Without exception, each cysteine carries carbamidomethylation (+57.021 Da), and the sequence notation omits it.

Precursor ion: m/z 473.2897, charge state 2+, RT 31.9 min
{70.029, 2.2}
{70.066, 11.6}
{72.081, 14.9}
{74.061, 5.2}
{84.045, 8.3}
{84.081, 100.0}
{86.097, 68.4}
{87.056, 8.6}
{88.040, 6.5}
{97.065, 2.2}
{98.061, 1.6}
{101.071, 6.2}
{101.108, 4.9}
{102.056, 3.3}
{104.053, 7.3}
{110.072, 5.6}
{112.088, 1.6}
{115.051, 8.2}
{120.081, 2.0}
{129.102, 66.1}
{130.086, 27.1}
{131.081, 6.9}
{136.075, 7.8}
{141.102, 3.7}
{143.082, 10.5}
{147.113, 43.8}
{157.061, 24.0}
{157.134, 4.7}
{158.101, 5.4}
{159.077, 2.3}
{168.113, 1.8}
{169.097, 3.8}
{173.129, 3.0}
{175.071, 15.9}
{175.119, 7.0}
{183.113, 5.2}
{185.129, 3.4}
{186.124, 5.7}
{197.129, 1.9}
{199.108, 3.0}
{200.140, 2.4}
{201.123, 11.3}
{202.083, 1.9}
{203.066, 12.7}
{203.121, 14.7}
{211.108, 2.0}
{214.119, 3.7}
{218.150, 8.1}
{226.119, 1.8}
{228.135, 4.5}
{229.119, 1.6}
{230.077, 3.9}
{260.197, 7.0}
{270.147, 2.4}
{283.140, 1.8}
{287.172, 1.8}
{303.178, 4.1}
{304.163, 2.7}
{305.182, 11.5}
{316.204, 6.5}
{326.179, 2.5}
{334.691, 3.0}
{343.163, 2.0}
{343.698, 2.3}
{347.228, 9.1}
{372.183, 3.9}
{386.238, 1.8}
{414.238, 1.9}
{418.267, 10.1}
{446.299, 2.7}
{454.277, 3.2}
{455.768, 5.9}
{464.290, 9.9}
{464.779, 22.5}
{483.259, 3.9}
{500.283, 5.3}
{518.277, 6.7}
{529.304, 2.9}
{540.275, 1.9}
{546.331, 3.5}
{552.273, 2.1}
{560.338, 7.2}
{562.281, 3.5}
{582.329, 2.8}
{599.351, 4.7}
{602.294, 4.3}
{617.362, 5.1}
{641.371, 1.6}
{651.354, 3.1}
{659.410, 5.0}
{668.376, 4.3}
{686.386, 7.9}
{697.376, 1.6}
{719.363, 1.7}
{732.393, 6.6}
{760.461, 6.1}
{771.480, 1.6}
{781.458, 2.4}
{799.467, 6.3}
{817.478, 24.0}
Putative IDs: {"KGTVNVSIK": "confident, 99%"}
PTMs: none; Formula: C41H76N12O13; Calculated mass: 944.5655 Da; Protein match: Glycosyl hydrolase, family 2 (PBR_0787, D8E0G2); Position in protein: 748-756; Observed mass: 944.565 Da; Stretches of unproven order: none
Fragment matches: 147.113 (y1); 260.197 (y2); 347.228 (y3); 446.299 (y4); 560.338 (y5); 659.410 (y6); 760.461 (y7); 817.478 (y8); 186.124 (b2); 287.172 (b3); 386.238 (b4); 500.283 (b5); 599.351 (b6); 686.386 (b7); 343.698 (b7 2+); 799.467 (b8); 129.102 (y1-H2O); 130.086 (y1-NH3); 168.113 (b2-H2O); 169.097 (b2-NH3); 270.147 (b3-NH3); 483.259 (b5-NH3); 582.329 (b6-NH3); 668.376 (b7-H2O); 334.691 (b7-H2O 2+); 781.458 (b8-H2O); 101.108 (a1); 464.290 (prec-H2O 2+); 464.779 (prec-NH3 2+); 414.238 (internal TVNV); 72.081 (imm(V)); 74.061 (imm(T)); 84.081 (imm(K-NH3)); 86.097 (imm(L/I)); 87.056 (imm(N))

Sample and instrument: The sample comes from Segatella baroniae B14. Conditions of this sample: strain: B14; material: cells; medium: M2-B. Protease used: trypsin. Instrument: Q Exactive HF; fragmentation: HCD.